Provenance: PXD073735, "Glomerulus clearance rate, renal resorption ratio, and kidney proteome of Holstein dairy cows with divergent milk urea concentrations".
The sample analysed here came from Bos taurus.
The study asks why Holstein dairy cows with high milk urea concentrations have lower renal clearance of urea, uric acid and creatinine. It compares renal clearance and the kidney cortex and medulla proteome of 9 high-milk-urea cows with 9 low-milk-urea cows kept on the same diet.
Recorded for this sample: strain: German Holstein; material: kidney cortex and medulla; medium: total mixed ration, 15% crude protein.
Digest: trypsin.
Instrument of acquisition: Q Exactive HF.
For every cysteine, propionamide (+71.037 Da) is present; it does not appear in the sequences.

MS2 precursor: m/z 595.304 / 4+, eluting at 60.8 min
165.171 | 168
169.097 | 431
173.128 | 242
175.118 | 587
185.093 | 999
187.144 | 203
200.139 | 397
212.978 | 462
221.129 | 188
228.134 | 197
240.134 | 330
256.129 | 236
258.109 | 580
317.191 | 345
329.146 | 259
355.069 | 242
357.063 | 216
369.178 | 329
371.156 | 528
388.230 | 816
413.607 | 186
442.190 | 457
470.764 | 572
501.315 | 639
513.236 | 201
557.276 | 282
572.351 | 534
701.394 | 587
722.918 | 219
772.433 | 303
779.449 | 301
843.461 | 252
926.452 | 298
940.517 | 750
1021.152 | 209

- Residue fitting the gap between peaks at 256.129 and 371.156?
  The two peaks differ by 115.027; this matches aspartate (D), residue mass 115.027.

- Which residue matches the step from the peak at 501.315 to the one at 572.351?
  The residue matching the gap of 71.036 is alanine (A), residue mass 71.037.

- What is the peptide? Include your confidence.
  (+42.01)-AAADAAASKPNEDLAPAAEALAAAR
Probability correct: 99%

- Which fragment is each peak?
  169.10	int. AP
175.12	y1
185.09	b2
228.13	a3
240.13	int. APA
256.13	b3
258.11	int. AAD
317.19	y3
329.15	int. AADA
369.18	int. PAAE
371.16	b4
388.23	y4
442.19	b5
470.76	y10^2+
501.32	y5
513.24	b6
572.35	y6
701.39	y7
772.43	y8
843.46	y9
940.52	y10

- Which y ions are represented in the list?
  y1, y3, y4, y5, y6, y7, y8, y9 and y10.

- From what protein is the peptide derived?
  non-specific serine/threonine protein kinase (TP53RK, A0AAA9TU86), residues 2 to 26.